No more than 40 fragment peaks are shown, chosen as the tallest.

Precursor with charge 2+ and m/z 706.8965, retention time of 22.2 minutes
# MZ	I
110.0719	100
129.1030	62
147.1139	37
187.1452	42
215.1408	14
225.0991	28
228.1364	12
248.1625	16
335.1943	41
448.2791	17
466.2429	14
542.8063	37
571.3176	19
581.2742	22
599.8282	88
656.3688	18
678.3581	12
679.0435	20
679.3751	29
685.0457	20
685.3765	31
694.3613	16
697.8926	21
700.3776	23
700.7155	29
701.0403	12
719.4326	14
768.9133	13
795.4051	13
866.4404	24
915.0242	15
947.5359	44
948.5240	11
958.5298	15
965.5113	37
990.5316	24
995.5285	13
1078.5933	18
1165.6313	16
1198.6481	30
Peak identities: y_1 = 147.1139, y_2 = 248.1625, y_3 = 335.1943, y_4 = 448.2791, y_7 = 719.4326, y_9 = 947.5359, y_10(2+) = 542.8063, y_11(2+) = 571.3176, y_12 = 1198.6481, y_12(2+) = 599.8282, y_13(2+) = 656.3688, b_2 = 215.1408, b_5 = 466.2429, b_6 = 581.2742, b_7 = 694.3613, b_8 = 795.4051, b_9 = 866.4404, b_10 = 965.5113, b_11 = 1078.5933, b_12 = 1165.6313, y_1-H2O = 129.1030, a_2 = 187.1452, p-H2O(2+) = 697.8926, internal LGG = 228.1364, immonium H = 110.0719
Proposed peptide: TLGGHDLTAVISTK - very high
Modified residues: none
Elemental formula: C61H105N17O21
Matched intensity: 72%
Bond coverage: 13 of 13
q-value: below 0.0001
Source protein: Molybdenum-pterin-binding protein (C3Y92_14650, A0A4P6HNP2)
Protein positions: 254-267
Precursor neutral mass: 1411.778 Da

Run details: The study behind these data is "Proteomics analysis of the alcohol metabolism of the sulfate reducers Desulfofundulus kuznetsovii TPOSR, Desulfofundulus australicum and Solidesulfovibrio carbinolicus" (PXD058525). Digestion protease: trypsin. MS instrument: Orbitrap Exploris 480 | fragmentation: HCD.